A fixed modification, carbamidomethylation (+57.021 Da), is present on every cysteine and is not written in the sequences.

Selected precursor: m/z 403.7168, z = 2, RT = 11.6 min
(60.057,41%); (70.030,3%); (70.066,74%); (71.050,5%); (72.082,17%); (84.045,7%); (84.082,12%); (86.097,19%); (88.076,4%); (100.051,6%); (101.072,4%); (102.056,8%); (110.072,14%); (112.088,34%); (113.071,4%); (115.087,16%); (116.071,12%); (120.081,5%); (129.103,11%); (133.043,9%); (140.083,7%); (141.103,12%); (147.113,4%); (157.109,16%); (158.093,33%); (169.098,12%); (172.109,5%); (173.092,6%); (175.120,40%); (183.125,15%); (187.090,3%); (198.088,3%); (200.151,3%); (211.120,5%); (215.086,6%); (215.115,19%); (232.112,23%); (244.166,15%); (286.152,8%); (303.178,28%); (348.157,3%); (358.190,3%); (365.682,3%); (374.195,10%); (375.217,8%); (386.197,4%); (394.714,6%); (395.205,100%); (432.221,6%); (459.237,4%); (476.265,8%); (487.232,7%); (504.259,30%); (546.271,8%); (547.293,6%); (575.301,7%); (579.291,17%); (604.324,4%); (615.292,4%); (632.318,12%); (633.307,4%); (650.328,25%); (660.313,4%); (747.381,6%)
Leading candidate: RAFEAGR
Match confidence: 99%
Bonds covered: 6 of 6; Protein: 40S ribosomal protein S8 (FUG_LOCUS541995, A0A2H3FSS2); Species: Gibberella zeae; Order not fixed by the main ion series: none
Assignments: 175.120 y1, 303.178 y3, 432.221 y4, 579.291 y5, 650.328 y6, 375.217 b3, 504.259 b4, 575.301 b5, 632.318 b6, 157.109 y1-H2O, 158.093 y1-NH3, 215.115 y2-NH3, 286.152 y3-NH3, 633.307 y6-NH3, 211.120 b2-NH3, 358.190 b3-NH3, 487.232 b4-NH3, 615.292 b6-NH3, 200.151 a2, 476.265 a4, 604.324 a6, 394.714 prec-H2O²⁺, 395.205 prec-NH3²⁺, 348.157 internal AFE, 84.045 immonium E-H2O, 102.056 immonium E, 112.088 immonium R-NH3, 120.081 immonium F

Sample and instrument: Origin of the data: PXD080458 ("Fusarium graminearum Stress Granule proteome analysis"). The sample analysed here came from Fusarium graminearum. Recorded for this sample: extract: stress granule-enriched fraction. Proteins were digested with trypsin. MS instrument: Q Exactive.